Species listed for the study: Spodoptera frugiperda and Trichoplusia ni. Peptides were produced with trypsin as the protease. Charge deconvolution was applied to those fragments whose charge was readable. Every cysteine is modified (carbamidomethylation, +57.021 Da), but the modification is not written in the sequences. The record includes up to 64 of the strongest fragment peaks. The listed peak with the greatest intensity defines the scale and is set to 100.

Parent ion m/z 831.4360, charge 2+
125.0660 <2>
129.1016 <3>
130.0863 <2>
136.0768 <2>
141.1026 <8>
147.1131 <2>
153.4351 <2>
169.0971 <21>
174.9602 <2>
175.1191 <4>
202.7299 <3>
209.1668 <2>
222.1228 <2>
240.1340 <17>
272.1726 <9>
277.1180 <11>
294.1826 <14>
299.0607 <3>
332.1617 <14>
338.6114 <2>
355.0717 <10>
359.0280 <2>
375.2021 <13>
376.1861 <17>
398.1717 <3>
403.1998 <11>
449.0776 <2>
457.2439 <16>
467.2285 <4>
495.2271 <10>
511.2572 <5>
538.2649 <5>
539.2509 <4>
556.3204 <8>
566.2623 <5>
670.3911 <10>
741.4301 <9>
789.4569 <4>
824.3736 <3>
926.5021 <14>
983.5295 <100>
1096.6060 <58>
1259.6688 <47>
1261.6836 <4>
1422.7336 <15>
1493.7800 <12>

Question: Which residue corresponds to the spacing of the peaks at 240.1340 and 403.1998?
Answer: gap=163.0658; residue=tyrosine (Y); residue mass=163.0633

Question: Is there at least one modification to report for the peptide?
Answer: Negative.

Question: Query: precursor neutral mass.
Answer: Subtract 1.00728 from the m/z and multiply the result by 2: 1660.857 Da.

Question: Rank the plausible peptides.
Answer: APAYYIGGQAPSTLPR (prob. 99%)

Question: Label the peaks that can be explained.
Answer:
983.5295  y10+
1096.6060  y11+
1259.6688  y12+
169.0971  b2+
240.1340  b3+
1422.7336  y13+
332.1617  int. PAY
926.5021  y9+
375.2021  a4+
1493.7800  y14+
403.1998  b4+
670.3911  y6+
495.2271  int. PAYY
272.1726  y2+
741.4301  y7+
141.1026  a2+
566.2623  b5+
538.2649  a5+
511.2572  int. AYYI
175.1191  y1+
398.1717  int. AYY
222.1228  b3-H2O+
136.0768  immonium Y

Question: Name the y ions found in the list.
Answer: y1, y2, y6, y7, y9, y10, y11, y12, y13 and y14.

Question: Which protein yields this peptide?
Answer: Coiled-coil domain-containing protein AGAP005037 isoform X1 (LOC113504335, A0A7E5WNY7, Trichoplusia ni), residues 893 to 908.

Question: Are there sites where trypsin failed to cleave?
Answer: Zero.

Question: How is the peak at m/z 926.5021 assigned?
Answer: m/z 926.5021 is y9+: the last 9 residues (GQAPSTLPR), charge 1+.